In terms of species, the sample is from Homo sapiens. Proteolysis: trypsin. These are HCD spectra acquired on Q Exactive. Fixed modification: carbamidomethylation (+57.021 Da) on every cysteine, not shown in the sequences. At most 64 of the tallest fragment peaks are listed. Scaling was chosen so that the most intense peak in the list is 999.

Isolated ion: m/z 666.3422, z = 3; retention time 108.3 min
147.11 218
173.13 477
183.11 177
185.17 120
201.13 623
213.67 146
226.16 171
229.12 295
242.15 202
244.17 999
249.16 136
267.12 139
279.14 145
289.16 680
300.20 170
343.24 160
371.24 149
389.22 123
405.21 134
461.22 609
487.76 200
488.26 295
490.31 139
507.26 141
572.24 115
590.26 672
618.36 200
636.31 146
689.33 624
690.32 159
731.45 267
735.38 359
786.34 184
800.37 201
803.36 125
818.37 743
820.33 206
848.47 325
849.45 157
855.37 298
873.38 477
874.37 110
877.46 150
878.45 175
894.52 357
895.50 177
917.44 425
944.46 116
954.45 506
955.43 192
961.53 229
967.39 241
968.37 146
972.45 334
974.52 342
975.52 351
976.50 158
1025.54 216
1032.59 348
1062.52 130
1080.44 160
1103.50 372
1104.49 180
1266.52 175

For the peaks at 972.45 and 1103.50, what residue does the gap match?
Observed 131.05, residue mass 131.04, matched to methionine (M).

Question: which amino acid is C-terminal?
It is lysine (K).

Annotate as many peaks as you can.
- y1, 147.11
- a2, 173.13
- b2-H2O, 183.11
- b2, 201.13
- y2-H2O, 226.16
- y2, 244.17
- y3, 343.24
- internal LQF, 389.22
- internal YLQ, 405.21
- y4, 490.31
- y5, 618.36
- b12++, 690.32
- y6, 731.45
- b7, 786.34
- b8-H2O, 855.37
- b8, 873.38
- y7, 894.52
- b16-NH3++, 917.44
- a9, 944.46
- b9-H2O, 954.45
- b9, 972.45
- y8, 1025.54
- b10, 1103.50
- b11, 1266.52

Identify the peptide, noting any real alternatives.
SLFAHDDSVMYLQFVPK
Conf.: secure, 99%
Competing matches: none in contention
Another precursor seems to contribute: FSSGYYDFLVEVEGDNR, charge 3, m/z 666.31; its peaks: y2 289.16, y4 461.22, y5 590.26, y6 689.33, y7 818.37, b8 967.39